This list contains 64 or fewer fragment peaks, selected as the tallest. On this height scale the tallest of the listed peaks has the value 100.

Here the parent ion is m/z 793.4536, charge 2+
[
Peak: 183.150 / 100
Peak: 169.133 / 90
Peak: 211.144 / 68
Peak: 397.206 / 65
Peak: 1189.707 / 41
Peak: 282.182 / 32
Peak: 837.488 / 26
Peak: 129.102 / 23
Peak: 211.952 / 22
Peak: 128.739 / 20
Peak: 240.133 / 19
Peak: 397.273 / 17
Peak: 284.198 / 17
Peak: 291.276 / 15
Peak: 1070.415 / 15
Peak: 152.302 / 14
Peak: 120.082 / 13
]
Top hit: PLADPAAIPLYFVAK
ID confidence: high
Formula: C78H120N16O19
Calculated mass: 1584.8916 Da
Cleavages seen: 4 of 14
From protein: Asparagine synthetase [glutamine-hydrolyzing] 1 (asnB, P54420)
Protein positions: 336-350
Cleavage: one end was not made by the enzyme
Order taken from the database: P1-L2, P5-I8, P9-K15
Peaks accounted for: 183.150 a2+, 211.144 b2+, 397.206 b4+, 1189.707 y11+, 282.182 b3+, 837.488 y7+, 129.102 y1-H2O+, 240.133 internal PAA, 120.082 immonium F

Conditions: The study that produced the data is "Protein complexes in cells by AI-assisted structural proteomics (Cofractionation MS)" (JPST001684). Species of origin: Bacillus subtilis subsp. subtilis str. 168. Peptides were generated by digestion with trypsin. Instrument = Q Exactive.